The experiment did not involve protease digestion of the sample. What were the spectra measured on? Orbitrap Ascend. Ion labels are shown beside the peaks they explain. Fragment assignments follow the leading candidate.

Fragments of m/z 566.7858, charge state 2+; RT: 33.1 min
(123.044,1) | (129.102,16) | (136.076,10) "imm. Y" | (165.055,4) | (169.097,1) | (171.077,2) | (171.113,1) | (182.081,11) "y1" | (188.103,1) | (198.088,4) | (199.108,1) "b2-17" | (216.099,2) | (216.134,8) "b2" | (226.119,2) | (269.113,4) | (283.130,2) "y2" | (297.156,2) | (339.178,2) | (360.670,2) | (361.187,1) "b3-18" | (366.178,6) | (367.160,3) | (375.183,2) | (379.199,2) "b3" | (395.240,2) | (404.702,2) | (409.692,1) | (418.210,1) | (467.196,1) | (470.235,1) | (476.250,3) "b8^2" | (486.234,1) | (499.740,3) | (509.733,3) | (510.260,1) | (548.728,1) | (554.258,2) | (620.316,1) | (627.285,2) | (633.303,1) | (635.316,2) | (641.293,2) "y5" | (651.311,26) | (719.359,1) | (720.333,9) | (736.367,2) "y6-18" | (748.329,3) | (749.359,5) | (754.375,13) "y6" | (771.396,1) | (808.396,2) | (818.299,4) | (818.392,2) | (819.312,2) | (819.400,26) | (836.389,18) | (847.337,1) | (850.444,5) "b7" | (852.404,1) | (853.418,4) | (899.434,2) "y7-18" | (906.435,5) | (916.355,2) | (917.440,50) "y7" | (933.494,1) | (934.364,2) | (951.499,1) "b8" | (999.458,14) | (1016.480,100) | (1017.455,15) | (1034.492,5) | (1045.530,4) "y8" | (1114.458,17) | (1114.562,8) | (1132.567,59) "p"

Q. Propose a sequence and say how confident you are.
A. SKYLRSDTY [98%]

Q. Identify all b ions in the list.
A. b2, b3, b7 and b8.

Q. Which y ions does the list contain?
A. y1, y2, y5, y6, y7 and y8.

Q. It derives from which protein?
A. Beta,beta-carotene 15,15'-dioxygenase (BCO1, Q9HAY6), residues 71 to 79.